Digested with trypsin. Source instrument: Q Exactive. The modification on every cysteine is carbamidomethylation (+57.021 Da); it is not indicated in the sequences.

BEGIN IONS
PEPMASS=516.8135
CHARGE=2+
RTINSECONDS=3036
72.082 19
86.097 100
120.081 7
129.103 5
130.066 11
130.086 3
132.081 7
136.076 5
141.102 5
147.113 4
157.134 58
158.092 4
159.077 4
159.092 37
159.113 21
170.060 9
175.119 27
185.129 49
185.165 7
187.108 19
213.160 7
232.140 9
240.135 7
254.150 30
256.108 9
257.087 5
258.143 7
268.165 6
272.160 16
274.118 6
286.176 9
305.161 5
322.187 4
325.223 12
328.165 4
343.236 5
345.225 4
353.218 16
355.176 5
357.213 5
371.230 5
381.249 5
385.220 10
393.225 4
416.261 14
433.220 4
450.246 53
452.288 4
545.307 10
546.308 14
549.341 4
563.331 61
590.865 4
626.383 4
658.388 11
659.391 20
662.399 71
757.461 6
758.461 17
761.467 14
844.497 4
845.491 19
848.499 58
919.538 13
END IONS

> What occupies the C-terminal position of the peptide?
Arginine, symbol R.

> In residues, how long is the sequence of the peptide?
It has 10 residues.

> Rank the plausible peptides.
1. LASVVLGAFR (0.99)

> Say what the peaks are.
V immonium at 72.08, L/I immonium at 86.10, F immonium at 120.08, a2 at 157.13, y1-NH3 at 158.09, internal-AS at 159.08, internal-SV-CO at 159.11, y1 at 175.12, b2 at 185.13, internal-VL-CO at 185.17, internal-SV at 187.11, internal-VL at 213.16, internal-ASV-H2O at 240.14, b3-H2O at 254.15, internal-ASV at 258.14, internal-SVV-H2O at 268.17, b3 at 272.16, internal-SVV at 286.18, y2-NH3 at 305.16, y2 at 322.19, a4 at 343.24, b4-H2O at 353.22, internal-ASVV at 357.21, b4 at 371.23, y3 at 393.23, y4-NH3 at 433.22, y4 at 450.25, b5-H2O at 452.29, y5-NH3 at 546.31, y5 at 563.33, y6 at 662.40, y7 at 761.47, y8 at 848.50, y9 at 919.54
Probably co-isolated: WSVLEAGLR (2+, m/z 515.79): b2 at 274.12, y3 at 345.23, y4 at 416.26, y5 at 545.31, y6 at 658.39, y7 at 757.46